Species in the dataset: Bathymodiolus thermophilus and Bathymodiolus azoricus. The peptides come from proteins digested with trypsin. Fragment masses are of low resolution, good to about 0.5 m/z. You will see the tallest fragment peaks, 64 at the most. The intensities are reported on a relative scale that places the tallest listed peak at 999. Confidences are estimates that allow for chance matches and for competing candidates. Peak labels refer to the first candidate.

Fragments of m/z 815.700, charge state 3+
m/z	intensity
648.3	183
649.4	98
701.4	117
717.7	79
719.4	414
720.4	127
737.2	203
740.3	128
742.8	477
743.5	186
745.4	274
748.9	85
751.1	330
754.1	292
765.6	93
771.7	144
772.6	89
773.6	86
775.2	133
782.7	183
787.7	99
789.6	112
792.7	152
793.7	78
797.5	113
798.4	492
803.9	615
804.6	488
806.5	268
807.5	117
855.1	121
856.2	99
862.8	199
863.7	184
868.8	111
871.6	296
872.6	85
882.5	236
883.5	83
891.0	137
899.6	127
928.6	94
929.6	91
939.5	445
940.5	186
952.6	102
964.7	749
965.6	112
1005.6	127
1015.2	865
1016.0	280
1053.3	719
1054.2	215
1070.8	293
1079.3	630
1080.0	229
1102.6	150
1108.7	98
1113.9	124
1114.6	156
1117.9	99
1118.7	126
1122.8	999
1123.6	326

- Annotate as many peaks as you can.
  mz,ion
648.3,y5
719.4,y6
882.5,y7
939.5,y8
1102.6,y9
751.1,y12^2
871.6,y14^2
964.7,y15^2
1015.2,y16^2
1079.3,y17^2
1122.8,y18^2
754.1,b12^2
899.6,b15^2
649.4,y5 isotope
720.4,y6 isotope
883.5,y7 isotope
940.5,y8 isotope

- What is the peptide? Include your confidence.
  NSSQTWQLHFNYGYANTEER
Confidence in the match: 0.99

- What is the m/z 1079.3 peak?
  You are looking at y17^2 at m/z 1079.3, which corresponds to the last 17 residues (QTWQLHFNYGYANTEER), charge 2+.

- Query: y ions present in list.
  y5, y6, y7, y8, y9, y12, y14, y15, y16, y17 and y18.